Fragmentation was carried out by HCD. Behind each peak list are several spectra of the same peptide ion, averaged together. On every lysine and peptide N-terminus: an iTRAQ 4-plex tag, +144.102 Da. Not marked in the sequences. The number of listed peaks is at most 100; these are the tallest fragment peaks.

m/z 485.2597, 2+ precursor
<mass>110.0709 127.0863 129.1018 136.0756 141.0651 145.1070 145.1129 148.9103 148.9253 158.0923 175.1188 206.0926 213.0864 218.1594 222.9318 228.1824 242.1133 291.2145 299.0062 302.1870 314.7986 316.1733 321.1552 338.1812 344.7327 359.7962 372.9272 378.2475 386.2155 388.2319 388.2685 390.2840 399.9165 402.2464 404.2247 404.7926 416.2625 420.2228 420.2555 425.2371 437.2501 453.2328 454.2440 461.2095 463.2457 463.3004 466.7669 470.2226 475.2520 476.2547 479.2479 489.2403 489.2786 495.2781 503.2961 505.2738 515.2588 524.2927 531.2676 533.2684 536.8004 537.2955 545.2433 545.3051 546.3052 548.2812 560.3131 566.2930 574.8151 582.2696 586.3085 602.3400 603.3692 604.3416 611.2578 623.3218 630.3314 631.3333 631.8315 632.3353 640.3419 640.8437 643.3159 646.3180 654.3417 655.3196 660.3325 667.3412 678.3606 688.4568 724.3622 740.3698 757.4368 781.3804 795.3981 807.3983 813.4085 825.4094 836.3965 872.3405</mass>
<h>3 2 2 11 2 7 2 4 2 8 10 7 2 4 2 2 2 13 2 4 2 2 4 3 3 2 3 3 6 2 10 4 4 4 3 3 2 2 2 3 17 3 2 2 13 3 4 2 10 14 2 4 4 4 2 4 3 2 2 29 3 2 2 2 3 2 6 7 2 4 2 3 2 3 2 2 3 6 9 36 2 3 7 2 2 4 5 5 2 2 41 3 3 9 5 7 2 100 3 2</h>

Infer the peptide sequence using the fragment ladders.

At charge 2+, a precursor m/z of 485.2597 gives a neutral mass of 968.505 Da.

The y series goes from the C-terminus, and its starting value is water plus a proton (19.018):
y1 175.1188: +156.1010 = R
y2 338.1812: +163.0624 = Y
y3 437.2501: +99.0689 = V
y4 566.2930: +129.0429 = E
y5 667.3412: +101.0482 = T
y6 724.3622: +57.0210 = G
Mass difference, last y ion to MH+: 245.15 = T with the terminal +144.10

Series: b; read from: N-terminus; start: a proton (1.007):
b(n) 404.2247: +403.2174 = maybe C + R, or M + Q, after taking off the terminal +144.10; order not shown
b(n) 533.2684: +129.0437 = E
b(n) 632.3353: +99.0669 = V
b(n) 795.3981: +163.0628 = Y
What is left from the last b ion to MH+ less water: 156.10 = R

The peptide in the match is TGTEVYR, at 968.505 Da by calculation.

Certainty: near certain, 99%
Interpreted peaks:
imm Y 136.0756
cleaved tag 145.1070
y1-NH3 158.0923
y1 175.1188
a1 218.1594
y2-NH3 321.1552
y2 338.1812
b3-H2O 386.2155
b3 404.2247
y3-NH3 420.2228
y3 437.2501
p-H2O 2+ 476.2547
a4 505.2738
b4-H2O 515.2588
b4 533.2684
y4-H2O 548.2812
y4 566.2930
a5 604.3416
b5 632.3353
y5 667.3412
y6 724.3622
b6 795.3981